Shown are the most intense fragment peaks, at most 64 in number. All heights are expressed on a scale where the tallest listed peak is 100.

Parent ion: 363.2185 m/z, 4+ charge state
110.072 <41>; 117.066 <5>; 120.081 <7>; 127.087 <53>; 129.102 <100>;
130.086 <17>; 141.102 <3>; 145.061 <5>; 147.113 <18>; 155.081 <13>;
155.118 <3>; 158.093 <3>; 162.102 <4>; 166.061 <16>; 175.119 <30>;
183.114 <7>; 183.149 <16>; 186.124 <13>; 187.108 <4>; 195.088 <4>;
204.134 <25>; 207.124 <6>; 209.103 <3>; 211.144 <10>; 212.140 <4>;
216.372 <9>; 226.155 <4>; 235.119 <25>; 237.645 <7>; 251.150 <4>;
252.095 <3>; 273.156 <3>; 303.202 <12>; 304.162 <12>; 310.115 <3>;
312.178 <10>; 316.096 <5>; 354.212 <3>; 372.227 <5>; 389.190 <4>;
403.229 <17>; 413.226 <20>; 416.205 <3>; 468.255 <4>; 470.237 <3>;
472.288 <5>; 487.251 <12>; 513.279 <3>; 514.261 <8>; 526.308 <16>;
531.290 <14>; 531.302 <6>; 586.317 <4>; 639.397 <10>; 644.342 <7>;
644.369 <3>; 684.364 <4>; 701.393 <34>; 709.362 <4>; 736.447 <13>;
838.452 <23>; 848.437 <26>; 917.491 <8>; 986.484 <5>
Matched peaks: 110.072 Imm-H; 117.066 a2; 145.061 b2; 158.093 y1-NH3; 175.119 y1; 273.156 b3; 312.178 y2; 354.212 b4-H2O; 372.227 b4; 413.226 y3; 487.251 b5; 526.308 y4; 586.317 b6; 639.397 y5; 736.447 y6
Best candidate: SGKVDVKPLITHR
Estimated probability: 0.99
Modifications: none
Theoretical neutral mass: 1448.8463 Da
Precursor error: -1.0 ppm
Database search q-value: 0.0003
Species: Brachypodium distachyon

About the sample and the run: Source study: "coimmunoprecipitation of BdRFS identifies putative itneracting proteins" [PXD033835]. The biological source of the sample is Brachypodium distachyon. Conditions of this sample: material: leaf; health: healthy; extract: co-immunoprecipitation eluate, in-gel trypsin digest. The proteins underwent trypsin digestion. MS instrument: Q Exactive HF. Note that fragments of known charge are reported as if singly charged.